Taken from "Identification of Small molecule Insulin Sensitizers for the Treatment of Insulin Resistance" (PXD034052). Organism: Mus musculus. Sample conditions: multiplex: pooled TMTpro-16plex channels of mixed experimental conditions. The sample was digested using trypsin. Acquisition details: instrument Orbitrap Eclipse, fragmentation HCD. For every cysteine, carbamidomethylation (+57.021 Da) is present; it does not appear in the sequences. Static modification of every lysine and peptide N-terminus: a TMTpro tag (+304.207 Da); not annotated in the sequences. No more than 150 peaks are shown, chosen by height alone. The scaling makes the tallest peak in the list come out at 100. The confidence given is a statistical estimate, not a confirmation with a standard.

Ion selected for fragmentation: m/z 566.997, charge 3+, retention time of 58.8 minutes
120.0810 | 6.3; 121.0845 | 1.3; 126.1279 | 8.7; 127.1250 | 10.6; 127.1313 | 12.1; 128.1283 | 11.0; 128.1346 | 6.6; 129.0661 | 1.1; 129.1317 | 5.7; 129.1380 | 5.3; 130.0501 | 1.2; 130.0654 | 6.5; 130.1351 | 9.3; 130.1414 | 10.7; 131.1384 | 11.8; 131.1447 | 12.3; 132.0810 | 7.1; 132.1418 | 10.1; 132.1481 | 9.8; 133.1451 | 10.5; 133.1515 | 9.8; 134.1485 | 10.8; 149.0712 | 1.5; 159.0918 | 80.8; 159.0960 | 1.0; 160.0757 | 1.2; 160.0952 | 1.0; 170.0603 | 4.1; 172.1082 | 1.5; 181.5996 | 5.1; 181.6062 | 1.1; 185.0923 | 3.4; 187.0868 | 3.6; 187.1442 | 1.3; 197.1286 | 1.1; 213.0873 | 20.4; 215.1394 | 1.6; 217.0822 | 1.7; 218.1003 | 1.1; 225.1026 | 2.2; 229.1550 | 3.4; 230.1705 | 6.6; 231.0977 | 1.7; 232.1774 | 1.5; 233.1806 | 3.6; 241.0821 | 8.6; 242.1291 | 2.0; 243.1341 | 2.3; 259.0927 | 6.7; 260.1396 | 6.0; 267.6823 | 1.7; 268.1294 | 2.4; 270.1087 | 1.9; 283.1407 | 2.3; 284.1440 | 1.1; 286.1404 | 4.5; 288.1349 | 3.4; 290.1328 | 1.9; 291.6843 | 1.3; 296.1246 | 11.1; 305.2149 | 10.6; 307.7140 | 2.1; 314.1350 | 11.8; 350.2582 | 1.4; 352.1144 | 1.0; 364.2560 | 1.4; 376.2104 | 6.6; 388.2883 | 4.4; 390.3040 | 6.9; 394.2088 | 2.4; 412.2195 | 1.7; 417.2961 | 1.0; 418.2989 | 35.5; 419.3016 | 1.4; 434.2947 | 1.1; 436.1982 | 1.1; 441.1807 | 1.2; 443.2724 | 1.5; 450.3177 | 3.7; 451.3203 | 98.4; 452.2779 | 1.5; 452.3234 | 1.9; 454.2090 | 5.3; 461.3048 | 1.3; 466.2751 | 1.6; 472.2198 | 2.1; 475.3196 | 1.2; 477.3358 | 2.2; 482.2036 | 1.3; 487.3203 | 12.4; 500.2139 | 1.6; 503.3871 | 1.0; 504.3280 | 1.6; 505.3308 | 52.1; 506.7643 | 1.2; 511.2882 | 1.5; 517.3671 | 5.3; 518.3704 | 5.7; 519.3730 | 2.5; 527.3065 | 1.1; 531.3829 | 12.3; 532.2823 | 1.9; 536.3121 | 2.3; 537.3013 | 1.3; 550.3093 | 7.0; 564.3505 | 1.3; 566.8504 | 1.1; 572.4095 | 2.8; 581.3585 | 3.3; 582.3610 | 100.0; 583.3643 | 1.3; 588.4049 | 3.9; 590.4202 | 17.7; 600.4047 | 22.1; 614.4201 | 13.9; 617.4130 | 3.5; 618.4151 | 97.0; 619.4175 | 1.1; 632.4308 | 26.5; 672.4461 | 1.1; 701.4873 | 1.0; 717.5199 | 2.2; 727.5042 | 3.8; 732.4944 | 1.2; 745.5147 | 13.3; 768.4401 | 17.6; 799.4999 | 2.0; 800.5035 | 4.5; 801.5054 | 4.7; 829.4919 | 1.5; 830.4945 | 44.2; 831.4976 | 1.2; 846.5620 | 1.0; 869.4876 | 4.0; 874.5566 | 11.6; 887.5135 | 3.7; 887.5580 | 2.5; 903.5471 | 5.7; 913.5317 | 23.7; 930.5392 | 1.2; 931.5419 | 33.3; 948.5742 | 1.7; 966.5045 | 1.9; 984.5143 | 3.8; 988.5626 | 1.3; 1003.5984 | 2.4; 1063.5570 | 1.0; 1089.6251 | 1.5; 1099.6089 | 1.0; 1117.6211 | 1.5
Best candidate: LSLPDTWMK
Chance of being right: 0.99
Could also be: -
PTMs: only the fixed ones; Molecular formula: C66[13C]14H129N13[15N]4O20S; Backbone bonds with an ion: 8 of 8; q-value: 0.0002; Protein: Cell division cycle protein 23 homolog (Cdc23, Q8BGZ4); Location: 222-230; Taxon: Mus musculus; Measured neutral mass: 1697.969 Da
Labelled peaks: 126.1279 reporter, 127.1250 reporter, 127.1313 reporter, 128.1283 reporter, 128.1346 reporter, 129.1317 reporter, 129.1380 reporter, 130.1351 reporter, 130.1414 reporter, 131.1384 reporter, 131.1447 reporter, 132.1418 reporter, 132.1481 reporter, 133.1451 reporter, 133.1515 reporter, 134.1485 reporter, 159.0918 imm. W, 160.0952 imm. W isotope, 185.0923 internal-PD-CO, 213.0873 internal-PD, 217.0822 internal-DT, 260.1396 internal-TW-CO, 288.1349 internal-TW, 291.6843 y2++, 296.1246 internal-PDT-H2O, 305.2149 cleaved tag, 314.1350 internal-PDT, 376.2104 y3-NH3++, 390.3040 a1, 418.2989 b1, 419.3016 b1 isotope, 434.2947 y1-NH3, 451.3203 y1, 452.3234 y1 isotope, 477.3358 a2, 487.3203 b2-H2O, 500.2139 internal-PDTW, 505.3308 b2, 532.2823 y6-H2O++, 564.3505 y2-H2O, 582.3610 y2, 583.3643 y2 isotope, 590.4202 a3, 600.4047 b3-H2O, 618.4151 b3, 619.4175 b3 isotope, 768.4401 y3, 830.4945 b5, 831.4976 b5 isotope, 869.4876 y4, 903.5471 a6, 913.5317 b6-H2O, 931.5419 b6, 966.5045 y5-H2O, 984.5143 y5, 1063.5570 y6-H2O, 1089.6251 a7, 1099.6089 b7-H2O, 1117.6211 b7